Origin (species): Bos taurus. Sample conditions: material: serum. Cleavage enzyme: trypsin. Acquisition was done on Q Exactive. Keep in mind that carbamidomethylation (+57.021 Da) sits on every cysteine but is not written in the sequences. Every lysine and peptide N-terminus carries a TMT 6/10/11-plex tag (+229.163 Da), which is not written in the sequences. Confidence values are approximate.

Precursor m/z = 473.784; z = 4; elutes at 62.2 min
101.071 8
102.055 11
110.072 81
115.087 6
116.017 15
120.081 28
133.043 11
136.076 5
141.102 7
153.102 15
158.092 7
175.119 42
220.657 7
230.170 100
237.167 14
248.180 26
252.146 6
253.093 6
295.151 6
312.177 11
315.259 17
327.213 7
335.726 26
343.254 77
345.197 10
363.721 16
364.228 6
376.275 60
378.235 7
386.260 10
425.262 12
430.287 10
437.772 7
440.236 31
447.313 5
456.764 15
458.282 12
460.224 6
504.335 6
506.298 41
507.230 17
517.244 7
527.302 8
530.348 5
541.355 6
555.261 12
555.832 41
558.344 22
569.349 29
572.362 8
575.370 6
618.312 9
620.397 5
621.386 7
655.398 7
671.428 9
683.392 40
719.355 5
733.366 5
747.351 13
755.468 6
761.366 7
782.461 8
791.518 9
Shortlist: {"LPENVVVKDQHR": "confident, 99%"}
PTMs: only the fixed ones; Chemical formula: C78[13C]8H144N22[15N]2O23; Bond coverage: 10 of 11; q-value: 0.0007; Specificity: one end was not made by the enzyme
Annotated peaks:
101.071 8 imm(Q)
102.055 11 imm(E)
110.072 81 imm(H)
115.087 6 ?
116.017 15 ?
120.081 28 ?
133.043 11 ?
136.076 5 ?
141.102 7 ?
153.102 15 ?
158.092 7 y1-NH3
175.119 42 y1
220.657 7 ?
230.170 100 tag ion
237.167 14 ?
248.180 26 ?
252.146 6 ?
253.093 6 ?
295.151 6 y2-NH3
312.177 11 y2
315.259 17 a1
327.213 7 ?
335.726 26 ?
343.254 77 b1
345.197 10 ?
363.721 16 ?
364.228 6 ?
376.275 60 ?
378.235 7 ?
386.260 10 ?
425.262 12 ?
430.287 10 ?
437.772 7 ?
440.236 31 y3
447.313 5 ?
456.764 15 y5 2+
458.282 12 ?
460.224 6 ?
504.335 6 ?
506.298 41 y6 2+
507.230 17 ?
517.244 7 ?
527.302 8 ?
530.348 5 ?
541.355 6 a3
555.261 12 y4
555.832 41 y7 2+
558.344 22 ?
569.349 29 b3
572.362 8 internal VKD
575.370 6 ?
618.312 9 ?
620.397 5 ?
621.386 7 ?
655.398 7 a4
671.428 9 internal VVKD
683.392 40 b4
719.355 5 ?
733.366 5 ?
747.351 13 ?
755.468 6 ?
761.366 7 ?
782.461 8 b5
791.518 9 ?